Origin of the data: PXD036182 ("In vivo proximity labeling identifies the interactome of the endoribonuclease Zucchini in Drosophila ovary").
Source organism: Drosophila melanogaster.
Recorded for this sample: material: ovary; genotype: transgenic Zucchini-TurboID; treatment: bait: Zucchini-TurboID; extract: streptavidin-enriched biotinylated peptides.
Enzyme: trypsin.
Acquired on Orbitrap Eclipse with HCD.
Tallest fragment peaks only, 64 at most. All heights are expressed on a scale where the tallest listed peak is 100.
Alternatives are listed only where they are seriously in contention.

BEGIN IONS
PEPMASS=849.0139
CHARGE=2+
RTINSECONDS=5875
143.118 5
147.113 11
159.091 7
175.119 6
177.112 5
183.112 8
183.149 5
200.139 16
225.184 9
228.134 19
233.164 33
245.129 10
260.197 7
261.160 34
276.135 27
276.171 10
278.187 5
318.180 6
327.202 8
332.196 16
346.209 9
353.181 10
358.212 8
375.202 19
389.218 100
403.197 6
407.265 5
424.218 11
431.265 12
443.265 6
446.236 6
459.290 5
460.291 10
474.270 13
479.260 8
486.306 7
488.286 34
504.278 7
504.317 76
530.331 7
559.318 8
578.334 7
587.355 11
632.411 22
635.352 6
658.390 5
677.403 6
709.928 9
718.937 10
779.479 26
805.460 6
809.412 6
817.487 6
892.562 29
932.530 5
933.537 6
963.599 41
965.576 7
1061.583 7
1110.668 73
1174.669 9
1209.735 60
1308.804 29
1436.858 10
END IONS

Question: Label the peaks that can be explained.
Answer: y(1) at 147.113; y(2) at 260.197; y(3) at 407.265; y(4) at 504.317; y(5) at 632.411; y(6) at 779.479; y(7) at 892.562; y(8) at 963.599; y(9) at 1110.668; y(10) at 1209.735; y(11) at 1308.804; y(12) at 1436.858; y(12)²⁺ at 718.937; b(2) at 261.160; b(3) at 389.218; b(4) at 488.286; b(5) at 587.355; b(7) at 805.460; y(4)-H2O at 486.306; a(2) at 233.164; a(4) at 460.291; QV-CO internal at 200.139; QV internal at 228.134; PF internal at 245.129; FQ internal at 276.135; FK internal at 276.171; VFA internal at 318.180; QVV internal at 327.202; FAL internal at 332.196; VVF internal at 346.209; PFL internal at 358.212; FQV internal at 375.202; VFAL internal at 431.265; FQVV internal at 474.270

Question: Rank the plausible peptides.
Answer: IFQVVFALFKPFLK
Probability: 99%

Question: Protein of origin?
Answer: LD41874p (Dmel\CG10237, Q9VIW5), residues 245 to 258 (not unique: other genes encoding it, 1).

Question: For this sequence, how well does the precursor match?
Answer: Theoretical m/z = 849.0131, thus error = +1.0 ppm.

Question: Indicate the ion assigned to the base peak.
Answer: mz=389.218; ion=b(3); description=the first 3 residues (IFQ), charge 1+

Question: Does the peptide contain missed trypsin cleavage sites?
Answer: No, none.